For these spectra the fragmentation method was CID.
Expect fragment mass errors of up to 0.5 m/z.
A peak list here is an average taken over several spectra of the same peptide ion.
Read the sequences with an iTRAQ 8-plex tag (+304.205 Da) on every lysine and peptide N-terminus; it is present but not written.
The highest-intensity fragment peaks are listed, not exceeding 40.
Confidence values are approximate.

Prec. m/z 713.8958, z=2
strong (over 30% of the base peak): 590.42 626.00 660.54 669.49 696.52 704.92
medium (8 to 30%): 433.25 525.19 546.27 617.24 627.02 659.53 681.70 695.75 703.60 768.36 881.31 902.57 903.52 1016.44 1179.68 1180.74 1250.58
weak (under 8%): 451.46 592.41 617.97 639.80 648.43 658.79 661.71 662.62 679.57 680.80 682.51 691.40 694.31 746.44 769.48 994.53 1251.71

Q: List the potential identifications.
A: {"QILSGVNYASA": "almost certain"}

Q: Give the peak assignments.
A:
- b1, 433.25
- y5, 525.19
- b2, 546.27
- b3, 659.53
- parent-H2O^2, 704.92
- b4, 746.44
- y8, 768.36
- y9, 881.31
- b6, 902.57
- b6 M+1, 903.52
- y10, 994.53
- b7, 1016.44
- b8, 1179.68
- b8 M+1, 1180.74
- b9, 1250.58
- b9 M+1, 1251.71

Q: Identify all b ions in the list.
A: b1, b2, b3, b4, b6, b7, b8 and b9.

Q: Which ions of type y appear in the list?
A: y5, y8, y9 and y10.